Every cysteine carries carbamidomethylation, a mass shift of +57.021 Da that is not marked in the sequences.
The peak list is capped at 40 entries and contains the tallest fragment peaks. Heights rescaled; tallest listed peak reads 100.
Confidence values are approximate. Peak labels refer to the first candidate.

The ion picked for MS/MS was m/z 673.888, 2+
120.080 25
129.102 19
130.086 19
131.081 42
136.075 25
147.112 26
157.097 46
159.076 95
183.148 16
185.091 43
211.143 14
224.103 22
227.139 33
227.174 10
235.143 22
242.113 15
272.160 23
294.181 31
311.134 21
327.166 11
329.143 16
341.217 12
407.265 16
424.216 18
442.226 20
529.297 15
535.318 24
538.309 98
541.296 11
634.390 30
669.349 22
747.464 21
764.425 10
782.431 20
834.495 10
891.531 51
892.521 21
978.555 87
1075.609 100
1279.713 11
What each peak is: imm(F) 120.080; y_1-H2O 129.102; y_1-NH3 130.086; a_2 131.081; y_1 147.112; int. PS-CO 157.097; b_2 159.076; int. LP-CO 183.148; int. PS 185.091; int. LP 211.143; int. PSG-H2O 224.103; int. PSG 242.113; b_3 272.160; y_2 294.181; int. PSGS 329.143; int. IVQ 341.217; y_3 407.265; int. PSGSI 442.226; y_10-H2O++ 529.297; y_4 535.318; y_10++ 538.309; int. PSGSIV 541.296; y_5 634.390; y_6 747.464; y_7 834.495; y_8 891.531; y_9 978.555; y_10 1075.609
Call: SALPSGSIVQLFK
Match confidence: near certain
Also possible: none
PTMs: none
Molecular formula: C62H103N15O18
Theoretical neutral mass: 1345.7606 Da
Backbone bonds with an ion: 11 of 12
Measured neutral mass: 1345.761 Da
Residues whose order the peaks leave open: S1-A2

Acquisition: The digestion used trypsin. Run on Q Exactive, fragmented with HCD.